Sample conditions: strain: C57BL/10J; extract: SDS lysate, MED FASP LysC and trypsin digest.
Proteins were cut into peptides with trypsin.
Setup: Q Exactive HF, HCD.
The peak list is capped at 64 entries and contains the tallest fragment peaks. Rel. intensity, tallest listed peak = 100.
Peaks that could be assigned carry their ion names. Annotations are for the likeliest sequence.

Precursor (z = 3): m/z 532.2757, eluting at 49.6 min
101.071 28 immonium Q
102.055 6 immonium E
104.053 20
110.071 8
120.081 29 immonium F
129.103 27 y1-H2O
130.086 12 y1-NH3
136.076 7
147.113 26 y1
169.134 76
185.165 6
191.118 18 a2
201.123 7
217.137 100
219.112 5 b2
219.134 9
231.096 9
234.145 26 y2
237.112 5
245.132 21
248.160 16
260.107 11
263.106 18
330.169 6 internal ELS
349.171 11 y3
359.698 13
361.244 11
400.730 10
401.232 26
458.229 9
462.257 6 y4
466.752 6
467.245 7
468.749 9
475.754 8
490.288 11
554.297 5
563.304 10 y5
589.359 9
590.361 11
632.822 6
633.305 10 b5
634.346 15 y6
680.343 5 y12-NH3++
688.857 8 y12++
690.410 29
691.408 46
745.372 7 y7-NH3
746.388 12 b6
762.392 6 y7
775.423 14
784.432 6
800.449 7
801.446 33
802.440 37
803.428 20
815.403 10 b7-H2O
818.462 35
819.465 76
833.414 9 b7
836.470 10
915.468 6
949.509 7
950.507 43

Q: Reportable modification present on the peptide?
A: The answer is no.

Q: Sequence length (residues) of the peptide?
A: The peptide has 14 residues.

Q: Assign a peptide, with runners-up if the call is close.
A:
* AFERELSQATIDSK [very strong]
Probable co-eluting peptide: IMQTVEITK/2 at m/z 531.80, with b2 245.132, y2 248.160, y3 361.244, y4 490.288, y5 589.359, y7 818.462, y8 949.509